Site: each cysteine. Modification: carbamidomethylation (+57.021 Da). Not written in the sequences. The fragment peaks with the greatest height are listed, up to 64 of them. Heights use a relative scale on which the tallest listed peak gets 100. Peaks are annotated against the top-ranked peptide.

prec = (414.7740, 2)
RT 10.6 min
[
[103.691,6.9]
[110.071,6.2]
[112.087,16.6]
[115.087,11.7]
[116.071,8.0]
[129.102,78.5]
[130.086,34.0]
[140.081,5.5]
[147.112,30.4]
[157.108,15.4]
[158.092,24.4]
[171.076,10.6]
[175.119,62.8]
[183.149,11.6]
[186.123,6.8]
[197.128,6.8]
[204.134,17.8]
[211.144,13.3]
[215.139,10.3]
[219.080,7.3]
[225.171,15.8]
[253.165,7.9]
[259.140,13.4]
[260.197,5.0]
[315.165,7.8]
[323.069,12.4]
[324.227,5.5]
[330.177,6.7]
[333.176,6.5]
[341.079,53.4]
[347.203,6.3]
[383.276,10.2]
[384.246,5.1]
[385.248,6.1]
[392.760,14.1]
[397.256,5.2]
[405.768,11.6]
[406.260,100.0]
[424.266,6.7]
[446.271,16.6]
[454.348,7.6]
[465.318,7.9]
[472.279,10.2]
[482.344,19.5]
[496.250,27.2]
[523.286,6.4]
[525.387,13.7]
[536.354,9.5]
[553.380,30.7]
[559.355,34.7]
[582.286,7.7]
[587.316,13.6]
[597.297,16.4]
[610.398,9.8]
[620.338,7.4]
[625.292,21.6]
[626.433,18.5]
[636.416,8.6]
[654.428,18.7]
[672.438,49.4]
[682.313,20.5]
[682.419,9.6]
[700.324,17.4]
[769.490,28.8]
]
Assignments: 175.119 y1, 347.203 y3, 446.271 y4, 559.355 y5, 672.438 y6, 383.276 b3, 482.344 b4, 553.380 b5, 654.428 b6, 157.108 y1-H2O, 158.092 y1-NH3, 259.140 y2-NH3, 330.177 y3-NH3, 253.165 b2-NH3, 465.318 b4-NH3, 536.354 b5-NH3, 636.416 b6-H2O, 454.348 a4, 525.387 a5, 626.433 a6, 405.768 p-H2O++, 406.260 p-NH3++, 112.087 immonium R-NH3
Top candidate: RLIVATR (0.99)
Formula: C36H69N13O9
Calculated mass: 827.5341 Da
Precursor mass error: -0.8 ppm
Intensity explained: 46%
Measured neutral mass: 827.533 Da

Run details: The sample was prepared from Homo sapiens. Sample details: material: right atrium biopsy; clinical group: mitral valve regurgitation; fraction: 4. enzyme=trypsin. Acquired on Q Exactive with HCD.